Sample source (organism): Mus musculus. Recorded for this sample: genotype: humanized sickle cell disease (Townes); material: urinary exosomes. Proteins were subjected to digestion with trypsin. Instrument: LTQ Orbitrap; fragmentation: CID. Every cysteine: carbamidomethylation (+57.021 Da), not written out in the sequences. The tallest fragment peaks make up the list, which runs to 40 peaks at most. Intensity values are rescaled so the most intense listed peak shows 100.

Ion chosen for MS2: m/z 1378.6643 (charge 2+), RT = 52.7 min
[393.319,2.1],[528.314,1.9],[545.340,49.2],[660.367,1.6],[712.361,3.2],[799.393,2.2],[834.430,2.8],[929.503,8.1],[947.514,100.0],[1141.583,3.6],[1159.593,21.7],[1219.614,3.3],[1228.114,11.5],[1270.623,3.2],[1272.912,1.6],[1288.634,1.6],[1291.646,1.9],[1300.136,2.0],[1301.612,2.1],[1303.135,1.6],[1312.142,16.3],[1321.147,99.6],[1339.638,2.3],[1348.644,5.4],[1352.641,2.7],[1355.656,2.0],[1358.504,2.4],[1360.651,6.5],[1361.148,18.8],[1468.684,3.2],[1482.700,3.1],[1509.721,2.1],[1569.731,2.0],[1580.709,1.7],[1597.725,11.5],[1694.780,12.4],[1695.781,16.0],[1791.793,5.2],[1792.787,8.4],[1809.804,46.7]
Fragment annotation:
545.340  y4
660.367  y5 +D
834.430  y7 +SS
947.514  y8 +L
1159.593  y10 +PD
1288.634  y11 +E
1228.114  y21(2+)
1321.147  y23(2+) +GE
1468.684  b13
1597.725  b14 +E
1694.780  b15 +P
1809.804  b16 +D
528.314  y4-17
929.503  y8-18
1141.583  y10-18
1270.623  y11-18
1312.142  y23-18(2+)
1580.709  b14-17
1791.793  b16-18
1792.787  b16-17
1569.731  a14
1695.781  b15+i
Hits:
1. DGETFQLMGLYGREPDLSSDIKER - 90%
Modified residues: none
Elemental formula: C118H186N32O42S
Mass error: +0.6 ppm
Bond coverage: 9 of 23
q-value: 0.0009
Measured neutral mass: 2755.314 Da
Order not shown by the fragments: G2-E3, T4-R13, I21-R24